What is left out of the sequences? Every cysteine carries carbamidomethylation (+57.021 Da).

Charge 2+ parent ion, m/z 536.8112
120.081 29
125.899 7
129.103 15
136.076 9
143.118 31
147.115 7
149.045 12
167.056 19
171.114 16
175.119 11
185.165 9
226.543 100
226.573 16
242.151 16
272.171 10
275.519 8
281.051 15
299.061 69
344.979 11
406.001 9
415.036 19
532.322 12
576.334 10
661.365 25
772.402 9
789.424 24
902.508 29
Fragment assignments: 175.119 y1, 272.171 y2, 532.322 y4, 661.365 y5, 789.424 y6, 902.508 y7, 171.114 b2, 772.402 y6-NH3, 143.118 a2, 120.081 Imm-F
Putative peptide: AVLQEFLPR - 99%
Monoisotopic mass: 1071.6077 Da
Error: +0.2 ppm
Matched intensity: 36%
Bonds covered: 6 of 8
Protein match: ATPase dynein-related AAA domain-containing protein (FOMPIDRAFT_1119374, S8FKT2)
Location: 687-695
Observed mass: 1071.608 Da
Order not shown by the fragments: A1-V2, F6-L7

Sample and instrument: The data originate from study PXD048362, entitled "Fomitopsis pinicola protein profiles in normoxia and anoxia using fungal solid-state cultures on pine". The sample comes from Fomitopsis pinicola. Proteins run briefly into SDS-PAGE, excised as a single band, trypsin digested; peptides analysed by LC-MS/MS on an Orbitrap (Q-Exactive HF / Exploris 480). The protease here was trypsin. The measurements were made on Orbitrap Exploris 480.